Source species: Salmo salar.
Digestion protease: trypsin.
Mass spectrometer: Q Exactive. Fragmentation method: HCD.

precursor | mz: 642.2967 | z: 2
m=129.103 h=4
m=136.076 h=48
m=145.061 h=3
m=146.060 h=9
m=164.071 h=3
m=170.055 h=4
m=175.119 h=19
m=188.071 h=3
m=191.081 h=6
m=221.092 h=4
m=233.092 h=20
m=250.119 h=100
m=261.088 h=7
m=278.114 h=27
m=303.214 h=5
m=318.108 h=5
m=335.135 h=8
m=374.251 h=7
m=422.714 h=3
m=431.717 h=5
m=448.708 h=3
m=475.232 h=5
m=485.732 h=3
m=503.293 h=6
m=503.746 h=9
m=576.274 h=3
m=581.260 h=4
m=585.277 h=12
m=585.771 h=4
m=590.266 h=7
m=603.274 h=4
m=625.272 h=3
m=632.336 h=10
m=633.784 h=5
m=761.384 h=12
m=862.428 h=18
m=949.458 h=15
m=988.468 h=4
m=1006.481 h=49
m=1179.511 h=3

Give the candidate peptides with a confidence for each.
NYGSTEEEAKR
Reliability: 99%

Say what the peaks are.
136.076 Imm-Y | 145.061 int(GS) | 175.119 y1 | 221.092 int(YG) | 250.119 a2 | 261.088 b2-NH3 | 278.114 b2 | 303.214 y2 | 318.108 b3-NH3 | 335.135 b3 | 374.251 y3 | 422.714 y7-H2O++ | 431.717 y7++ | 475.232 y8++ | 503.293 y4 | 503.746 y9++ | 576.274 y10-H2O++ | 585.277 y10++ | 632.336 y5 | 633.784 precursor-NH3++ | 761.384 y6 | 862.428 y7 | 949.458 y8 | 988.468 y9-H2O | 1006.481 y9